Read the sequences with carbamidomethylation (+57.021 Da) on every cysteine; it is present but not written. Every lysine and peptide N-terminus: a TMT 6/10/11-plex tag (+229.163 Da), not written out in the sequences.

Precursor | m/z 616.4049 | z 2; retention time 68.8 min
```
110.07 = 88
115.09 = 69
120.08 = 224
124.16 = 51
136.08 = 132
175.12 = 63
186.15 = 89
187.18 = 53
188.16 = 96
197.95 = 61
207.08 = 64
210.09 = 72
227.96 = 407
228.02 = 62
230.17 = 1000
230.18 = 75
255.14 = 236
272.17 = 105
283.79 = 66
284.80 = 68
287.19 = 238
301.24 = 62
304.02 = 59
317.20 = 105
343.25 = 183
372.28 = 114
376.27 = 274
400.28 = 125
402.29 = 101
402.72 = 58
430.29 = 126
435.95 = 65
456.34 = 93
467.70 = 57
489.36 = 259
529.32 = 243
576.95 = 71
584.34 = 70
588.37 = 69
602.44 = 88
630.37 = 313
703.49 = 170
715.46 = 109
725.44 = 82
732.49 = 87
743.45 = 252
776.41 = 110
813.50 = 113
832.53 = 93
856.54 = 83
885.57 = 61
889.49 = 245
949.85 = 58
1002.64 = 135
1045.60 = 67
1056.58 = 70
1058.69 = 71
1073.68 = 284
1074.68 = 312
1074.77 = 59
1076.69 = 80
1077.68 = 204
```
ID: GLETLIK, probability 0.99
Calculated monoisotopic mass: 1230.7953 Da
Matched intensity: 40%
Bonds covered: 6 of 6
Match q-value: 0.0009
From protein: Golgi complex-localized glycoprotein 1, isoform B (Glg1, M9PIG4)
Residues: 401-407
Neutral mass: 1230.795 Da
Order not shown by the fragments: none
Peak labels: 230.17 [whole tag] | 287.19 [b1] | 372.28 [a2] | 376.27 [y1] | 400.28 [b2] | 489.36 [y2] | 529.32 [b3] | 602.44 [y3] | 630.37 [b4] | 703.49 [y4] | 715.46 [a5] | 725.44 [b5-H2O] | 743.45 [b5] | 832.53 [y5] | 856.54 [b6]

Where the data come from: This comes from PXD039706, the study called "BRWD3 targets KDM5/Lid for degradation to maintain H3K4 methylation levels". This one is from Drosophila melanogaster. Sample conditions: material: embryos; time: 18-24 h after egg laying; extract: anti-HA immunoprecipitation; mixed conditions: BRWD3-HA IP and Oregon-R control IP, 3 replicates each. The protease used was trypsin. Instrument: Orbitrap Fusion; fragmentation: HCD.